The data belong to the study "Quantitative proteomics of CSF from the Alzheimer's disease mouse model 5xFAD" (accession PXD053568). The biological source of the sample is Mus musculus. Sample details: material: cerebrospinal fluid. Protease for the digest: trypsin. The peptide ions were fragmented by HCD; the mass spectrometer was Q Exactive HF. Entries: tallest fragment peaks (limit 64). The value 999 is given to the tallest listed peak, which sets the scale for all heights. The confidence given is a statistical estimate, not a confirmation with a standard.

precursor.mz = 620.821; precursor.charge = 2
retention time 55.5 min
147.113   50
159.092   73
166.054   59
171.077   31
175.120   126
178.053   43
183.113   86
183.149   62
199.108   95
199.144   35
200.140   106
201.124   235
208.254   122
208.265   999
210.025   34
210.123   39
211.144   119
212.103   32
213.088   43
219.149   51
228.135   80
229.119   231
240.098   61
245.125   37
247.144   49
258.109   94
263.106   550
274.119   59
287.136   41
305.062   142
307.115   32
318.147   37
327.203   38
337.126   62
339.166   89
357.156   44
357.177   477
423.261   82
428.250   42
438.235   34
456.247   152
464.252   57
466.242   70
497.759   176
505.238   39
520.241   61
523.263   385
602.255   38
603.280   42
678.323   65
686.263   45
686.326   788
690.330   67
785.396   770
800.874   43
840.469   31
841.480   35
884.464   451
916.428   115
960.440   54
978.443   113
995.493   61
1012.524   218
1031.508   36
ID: VEQVVYGGFSR
How sure: secure
Modified residues: none
Matched intensity: 55%
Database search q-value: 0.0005
Organism: Mus musculus
Stretches of unproven order: V1-E2, G8-S10
Labelled peaks:
* 686.326 = y6
* 785.396 = y7
* 357.177 = b3
* 884.464 = y8
* 523.263 = y5
* 201.124 = a2
* 229.119 = b2
* 1012.524 = y9
* 497.759 = y9-H2O++
* 456.247 = b4
* 175.120 = y1
* 200.140 = int. QV-CO
* 258.109 = int. EQ
* 339.166 = b3-H2O
* 228.135 = int. QV
* 466.242 = y4
* 240.098 = int. EQ-H2O
* 995.493 = y9-NH3
* 428.250 = a4
* 327.203 = int. QVV
* 245.125 = y2-NH3
* 199.144 = int. VV
* 438.235 = b4-H2O